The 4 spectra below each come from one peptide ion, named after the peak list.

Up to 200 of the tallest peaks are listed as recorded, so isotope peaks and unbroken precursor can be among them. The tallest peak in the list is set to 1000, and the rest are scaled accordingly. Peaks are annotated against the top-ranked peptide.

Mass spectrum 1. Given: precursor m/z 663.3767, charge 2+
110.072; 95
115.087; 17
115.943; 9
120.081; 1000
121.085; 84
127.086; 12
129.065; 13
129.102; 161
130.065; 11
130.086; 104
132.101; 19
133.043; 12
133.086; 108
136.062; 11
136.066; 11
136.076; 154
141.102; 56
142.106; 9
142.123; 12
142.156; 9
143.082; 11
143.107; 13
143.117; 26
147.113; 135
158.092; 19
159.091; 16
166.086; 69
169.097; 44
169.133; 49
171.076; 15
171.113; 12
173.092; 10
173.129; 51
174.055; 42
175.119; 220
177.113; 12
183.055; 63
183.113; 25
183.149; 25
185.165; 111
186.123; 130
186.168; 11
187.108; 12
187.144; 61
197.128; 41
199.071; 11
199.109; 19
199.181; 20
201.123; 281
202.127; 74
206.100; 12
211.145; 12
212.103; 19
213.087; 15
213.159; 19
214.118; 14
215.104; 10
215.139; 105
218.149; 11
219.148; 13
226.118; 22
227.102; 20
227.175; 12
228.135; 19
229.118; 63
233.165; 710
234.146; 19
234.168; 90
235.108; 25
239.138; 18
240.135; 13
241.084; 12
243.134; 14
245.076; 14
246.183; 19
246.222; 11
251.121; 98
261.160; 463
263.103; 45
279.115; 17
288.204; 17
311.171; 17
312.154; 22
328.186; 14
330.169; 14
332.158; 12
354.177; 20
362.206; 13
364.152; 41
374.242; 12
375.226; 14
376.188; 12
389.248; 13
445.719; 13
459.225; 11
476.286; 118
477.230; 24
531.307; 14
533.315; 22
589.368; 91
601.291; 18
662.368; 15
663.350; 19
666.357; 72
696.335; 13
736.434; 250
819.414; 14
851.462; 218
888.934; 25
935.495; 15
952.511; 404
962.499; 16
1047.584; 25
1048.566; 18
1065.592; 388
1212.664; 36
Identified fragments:
  120.081 imm F
  121.085 imm F isotope
  158.092 y1-NH3
  173.129 internal-IS-CO
  175.119 y1
  183.113 internal-IS-H2O
  187.144 internal-LT-CO
  197.128 internal-LT-H2O
  201.123 internal-IS
  202.127 internal-IS isotope
  215.139 internal-LT
  233.165 a2
  234.168 a2 isotope
  235.108 internal-DF-CO
  261.160 b2
  263.103 internal-DF
  288.204 y2
  362.206 internal-FLT
  364.152 internal-TDF
  374.242 b3
  376.188 internal-DFI
  389.248 y3
  476.286 y4
  589.368 y5
  736.434 y6
  851.462 y7
  952.511 y8
  1047.584 y9-H2O
  1048.566 y9-NH3
  1065.592 y9
  1212.664 y10
Ranking: {"LFLTDFISTLR": 0.99}
Modifications: none; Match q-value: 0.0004; Measured neutral mass: 1324.739 Da

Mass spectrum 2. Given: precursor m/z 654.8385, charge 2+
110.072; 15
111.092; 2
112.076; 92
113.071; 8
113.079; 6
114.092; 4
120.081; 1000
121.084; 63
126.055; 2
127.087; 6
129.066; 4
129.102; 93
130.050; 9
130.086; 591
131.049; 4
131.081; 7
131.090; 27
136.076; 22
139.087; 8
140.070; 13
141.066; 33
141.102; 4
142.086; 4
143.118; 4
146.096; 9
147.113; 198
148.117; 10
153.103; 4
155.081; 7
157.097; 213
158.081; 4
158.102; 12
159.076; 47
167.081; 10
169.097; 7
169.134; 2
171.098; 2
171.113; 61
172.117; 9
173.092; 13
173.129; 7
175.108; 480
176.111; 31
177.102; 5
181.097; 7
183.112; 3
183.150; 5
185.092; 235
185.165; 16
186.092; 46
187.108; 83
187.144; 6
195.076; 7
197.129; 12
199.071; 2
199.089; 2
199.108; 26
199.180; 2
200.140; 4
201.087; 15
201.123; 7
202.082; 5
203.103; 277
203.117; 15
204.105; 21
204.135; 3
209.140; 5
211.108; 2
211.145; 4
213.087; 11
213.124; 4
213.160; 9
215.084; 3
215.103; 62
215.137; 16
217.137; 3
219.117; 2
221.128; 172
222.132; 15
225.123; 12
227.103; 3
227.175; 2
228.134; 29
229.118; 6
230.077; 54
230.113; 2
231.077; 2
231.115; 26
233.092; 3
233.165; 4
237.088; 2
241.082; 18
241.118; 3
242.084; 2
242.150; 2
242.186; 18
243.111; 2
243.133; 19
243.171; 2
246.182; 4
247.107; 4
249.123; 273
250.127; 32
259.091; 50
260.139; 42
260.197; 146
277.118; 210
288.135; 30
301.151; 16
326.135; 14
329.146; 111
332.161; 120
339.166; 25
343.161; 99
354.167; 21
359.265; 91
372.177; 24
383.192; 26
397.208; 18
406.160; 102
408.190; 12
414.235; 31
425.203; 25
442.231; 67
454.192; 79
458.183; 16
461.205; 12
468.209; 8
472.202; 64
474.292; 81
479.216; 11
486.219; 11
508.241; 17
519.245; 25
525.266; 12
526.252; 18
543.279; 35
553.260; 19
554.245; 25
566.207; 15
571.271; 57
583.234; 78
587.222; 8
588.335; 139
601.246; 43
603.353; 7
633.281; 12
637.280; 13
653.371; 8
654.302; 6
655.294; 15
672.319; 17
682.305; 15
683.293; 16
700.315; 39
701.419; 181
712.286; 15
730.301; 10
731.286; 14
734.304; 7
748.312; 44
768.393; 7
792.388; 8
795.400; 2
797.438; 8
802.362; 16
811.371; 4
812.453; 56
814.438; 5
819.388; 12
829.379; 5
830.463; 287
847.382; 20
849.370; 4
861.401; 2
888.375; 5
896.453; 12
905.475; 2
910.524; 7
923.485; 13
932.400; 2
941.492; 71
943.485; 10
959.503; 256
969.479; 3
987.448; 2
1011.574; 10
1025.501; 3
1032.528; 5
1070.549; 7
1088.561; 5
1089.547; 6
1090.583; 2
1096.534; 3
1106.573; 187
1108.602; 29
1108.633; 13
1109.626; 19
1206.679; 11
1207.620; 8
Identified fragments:
  120.081 imm F
  121.084 imm F isotope
  129.102 y1-H2O
  130.086 y1-NH3
  131.090 y1-NH3 isotope
  147.113 y1
  148.117 y1 isotope
  175.108 a2
  176.111 a2 isotope
  185.092 b2-H2O
  185.165 internal-VI-CO
  187.108 internal-DV-CO
  200.140 internal-LN-CO
  202.082 internal-ND-CO
  203.103 b2
  204.105 b2 isotope
  213.160 internal-VI
  215.103 internal-DV
  215.137 internal-EL-CO
  221.128 internal-TF-CO
  222.132 internal-TF-CO isotope
  225.123 internal-EL-H2O
  228.134 internal-LN
  230.077 internal-ND
  231.115 internal-TF-H2O
  241.082 internal-EE-H2O
  242.084 internal-EE-H2O isotope
  242.186 y2-H2O
  243.133 internal-EL
  243.171 y2-NH3
  249.123 internal-TF
  250.127 internal-TF isotope
  259.091 internal-EE
  260.197 y2
  277.118 internal-FE
  329.146 internal-NDV
  332.161 b3-H2O
  343.161 internal-LND
  354.167 internal-EEL-H2O
  359.265 y3
  372.177 internal-EEL
  406.160 internal-FEE
  442.231 internal-LNDV
  461.205 b4-H2O
  472.202 internal-ELND
  474.292 y4
  479.216 b4
  486.219 internal-EELN
  519.245 internal-FEEL
  588.335 y5
  701.419 y6
  812.453 y7-H2O
  830.463 y7
  932.400 b8-H2O
  941.492 y8-H2O
  959.503 y8
  1088.561 y9-H2O
  1089.547 y9-NH3
  1106.573 y9
  1207.620 y10
Ranking: {"TTFEELNDVIK": 0.99}
Modifications: none; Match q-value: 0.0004; Measured neutral mass: 1307.662 Da

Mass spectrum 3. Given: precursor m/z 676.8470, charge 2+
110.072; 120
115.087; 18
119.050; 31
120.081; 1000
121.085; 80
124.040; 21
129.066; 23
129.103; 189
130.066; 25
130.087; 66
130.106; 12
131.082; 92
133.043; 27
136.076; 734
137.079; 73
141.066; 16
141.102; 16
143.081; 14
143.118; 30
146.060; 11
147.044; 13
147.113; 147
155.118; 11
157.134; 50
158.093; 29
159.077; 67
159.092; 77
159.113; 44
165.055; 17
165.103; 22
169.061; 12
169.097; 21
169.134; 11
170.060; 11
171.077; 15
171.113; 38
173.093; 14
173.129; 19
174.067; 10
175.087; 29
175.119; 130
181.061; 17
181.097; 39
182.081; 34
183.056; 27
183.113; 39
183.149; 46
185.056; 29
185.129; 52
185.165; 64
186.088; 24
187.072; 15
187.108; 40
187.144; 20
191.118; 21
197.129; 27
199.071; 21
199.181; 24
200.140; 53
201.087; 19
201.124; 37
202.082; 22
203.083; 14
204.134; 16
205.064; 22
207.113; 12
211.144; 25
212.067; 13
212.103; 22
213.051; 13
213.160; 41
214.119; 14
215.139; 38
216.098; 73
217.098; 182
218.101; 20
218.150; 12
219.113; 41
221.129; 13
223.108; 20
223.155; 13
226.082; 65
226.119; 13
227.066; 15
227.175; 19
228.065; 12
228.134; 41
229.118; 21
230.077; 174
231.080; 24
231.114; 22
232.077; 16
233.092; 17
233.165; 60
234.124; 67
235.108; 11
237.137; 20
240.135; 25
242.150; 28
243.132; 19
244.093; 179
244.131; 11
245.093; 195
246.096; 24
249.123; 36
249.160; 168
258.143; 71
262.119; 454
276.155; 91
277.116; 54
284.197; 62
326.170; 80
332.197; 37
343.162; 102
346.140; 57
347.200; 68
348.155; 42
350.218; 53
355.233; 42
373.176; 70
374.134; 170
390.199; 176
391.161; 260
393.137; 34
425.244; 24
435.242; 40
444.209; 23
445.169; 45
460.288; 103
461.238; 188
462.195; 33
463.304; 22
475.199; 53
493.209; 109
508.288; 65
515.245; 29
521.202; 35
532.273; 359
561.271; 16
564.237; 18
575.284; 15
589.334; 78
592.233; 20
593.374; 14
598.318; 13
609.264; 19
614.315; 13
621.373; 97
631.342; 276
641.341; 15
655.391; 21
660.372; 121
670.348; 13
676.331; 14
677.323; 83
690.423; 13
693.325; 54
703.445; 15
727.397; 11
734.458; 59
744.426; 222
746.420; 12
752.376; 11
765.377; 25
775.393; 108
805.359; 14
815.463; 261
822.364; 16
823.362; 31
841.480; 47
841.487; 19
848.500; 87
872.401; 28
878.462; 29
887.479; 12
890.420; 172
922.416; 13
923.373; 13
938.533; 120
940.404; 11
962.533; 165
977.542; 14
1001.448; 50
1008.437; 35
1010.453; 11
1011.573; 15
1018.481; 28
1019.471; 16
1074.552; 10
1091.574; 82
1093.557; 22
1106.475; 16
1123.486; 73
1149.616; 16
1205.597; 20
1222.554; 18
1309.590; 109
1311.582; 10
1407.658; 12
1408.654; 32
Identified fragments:
  115.087 internal-AA-CO
  120.081 imm F
  121.085 imm F isotope
  129.103 y1-H2O
  130.087 y1-NH3
  130.106 y1-H2O isotope
  143.081 internal-AA
  143.118 internal-VA-CO
  147.113 y1
  157.134 internal-AL-CO
  158.093 internal-AN-CO
  171.113 internal-VA
  185.129 internal-AL
  185.165 internal-LV-CO
  186.088 internal-AN
  191.118 internal-FA-CO
  213.160 internal-LV
  216.098 internal-NE-CO
  219.113 internal-FA
  226.082 internal-NE-H2O
  234.124 a2
  242.150 internal-VAA
  244.093 internal-NE
  245.093 b2-NH3
  246.096 b2-NH3 isotope
  258.143 y2-H2O
  262.119 b2
  276.155 y2
  284.197 internal-ALV
  332.197 internal-FAL
  348.155 internal-EFA
  355.233 internal-ALVA
  373.176 y3-NH3
  374.134 b3-NH3
  390.199 y3
  391.161 b3
  444.209 y4-NH3
  461.238 y4
  515.245 y5-NH3
  521.202 b4-NH3
  532.273 y5
  609.264 b5
  614.315 y6-NH3
  631.342 y6
  727.397 y7-NH3
  744.426 y7
  815.463 y8
  962.533 y9
  1074.552 y10-NH3
  1091.574 y10
Ranking: {"FNEFALVAANEK": 0.99}
Modifications: none; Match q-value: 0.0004; Measured neutral mass: 1351.679 Da

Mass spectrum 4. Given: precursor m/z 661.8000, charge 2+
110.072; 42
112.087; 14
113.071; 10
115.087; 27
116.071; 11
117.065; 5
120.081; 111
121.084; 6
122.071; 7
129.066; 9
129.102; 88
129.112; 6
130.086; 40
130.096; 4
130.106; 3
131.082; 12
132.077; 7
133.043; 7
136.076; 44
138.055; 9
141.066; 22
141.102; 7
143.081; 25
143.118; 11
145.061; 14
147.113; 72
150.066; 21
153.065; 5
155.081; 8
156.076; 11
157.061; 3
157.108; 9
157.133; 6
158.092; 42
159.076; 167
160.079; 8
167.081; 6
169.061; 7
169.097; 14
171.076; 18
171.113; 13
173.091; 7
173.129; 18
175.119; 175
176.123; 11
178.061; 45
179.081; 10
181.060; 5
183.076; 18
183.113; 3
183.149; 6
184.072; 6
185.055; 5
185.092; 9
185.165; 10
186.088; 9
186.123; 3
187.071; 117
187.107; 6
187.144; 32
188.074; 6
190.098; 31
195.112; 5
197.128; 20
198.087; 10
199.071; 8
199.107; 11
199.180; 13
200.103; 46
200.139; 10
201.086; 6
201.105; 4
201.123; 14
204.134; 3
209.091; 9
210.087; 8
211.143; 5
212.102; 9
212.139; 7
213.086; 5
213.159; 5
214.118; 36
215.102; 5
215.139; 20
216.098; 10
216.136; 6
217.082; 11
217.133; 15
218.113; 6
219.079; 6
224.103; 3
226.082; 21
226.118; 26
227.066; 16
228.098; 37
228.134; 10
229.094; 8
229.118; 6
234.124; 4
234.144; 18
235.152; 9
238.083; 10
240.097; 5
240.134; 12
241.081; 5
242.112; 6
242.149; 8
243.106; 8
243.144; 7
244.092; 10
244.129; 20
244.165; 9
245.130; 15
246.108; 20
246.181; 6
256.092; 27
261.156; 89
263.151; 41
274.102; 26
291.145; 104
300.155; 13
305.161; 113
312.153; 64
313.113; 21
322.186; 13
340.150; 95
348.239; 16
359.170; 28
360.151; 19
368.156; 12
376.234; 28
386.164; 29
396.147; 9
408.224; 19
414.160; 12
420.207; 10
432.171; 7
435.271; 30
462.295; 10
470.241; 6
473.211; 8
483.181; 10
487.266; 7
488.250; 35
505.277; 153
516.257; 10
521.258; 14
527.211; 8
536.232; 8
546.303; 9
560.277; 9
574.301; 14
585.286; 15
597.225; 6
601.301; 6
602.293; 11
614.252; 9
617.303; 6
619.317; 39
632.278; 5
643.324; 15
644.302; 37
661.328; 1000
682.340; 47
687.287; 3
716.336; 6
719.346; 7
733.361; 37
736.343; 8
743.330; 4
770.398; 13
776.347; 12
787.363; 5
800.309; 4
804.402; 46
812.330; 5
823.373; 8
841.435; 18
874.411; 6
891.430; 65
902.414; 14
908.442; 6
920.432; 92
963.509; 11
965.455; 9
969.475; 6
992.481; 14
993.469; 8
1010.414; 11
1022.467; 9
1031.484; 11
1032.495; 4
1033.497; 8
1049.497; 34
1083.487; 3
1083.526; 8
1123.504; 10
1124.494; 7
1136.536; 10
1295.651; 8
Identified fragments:
  120.081 imm F
  121.084 imm F isotope
  129.102 y1-H2O
  130.086 y1-NH3
  147.113 y1
  159.076 a2
  160.079 a2 isotope
  169.061 b2-H2O
  187.071 b2
  188.074 b2 isotope
  198.087 internal-ASG-H2O
  216.098 internal-ASG
  243.144 y2-H2O
  244.129 y2-NH3
  246.108 a3
  256.092 b3-H2O
  261.156 y2
  274.102 b3
  313.113 b4-H2O
  359.170 internal-NPF
  408.224 y3
  414.160 b5-H2O
  432.171 b5
  473.211 internal-NNPF
  487.266 y4-H2O
  488.250 y4-NH3
  505.277 y4
  602.293 y5-NH3
  619.317 y5
  716.336 y6-NH3
  733.361 y6
  800.309 b9-H2O
  804.402 y7
  874.411 y8-NH3
  891.430 y8
  992.481 y9
  1031.484 y10-H2O
  1032.495 y10-H2O isotope
  1049.497 y10
  1136.536 y11
Ranking: {"DASGTSANNPFNK": 0.99}
Modifications: none; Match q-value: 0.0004; Measured neutral mass: 1321.585 Da

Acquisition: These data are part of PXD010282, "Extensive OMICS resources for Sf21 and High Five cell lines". Organisms in this study: Spodoptera frugiperda and Trichoplusia ni. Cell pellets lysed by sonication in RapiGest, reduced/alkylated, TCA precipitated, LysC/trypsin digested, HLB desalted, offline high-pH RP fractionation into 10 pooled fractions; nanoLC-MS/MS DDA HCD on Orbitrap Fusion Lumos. Enzyme used for proteolysis: trypsin. These are deconvoluted peaks, so an ion of higher charge, the precursor included, can appear at its 1+ m/z.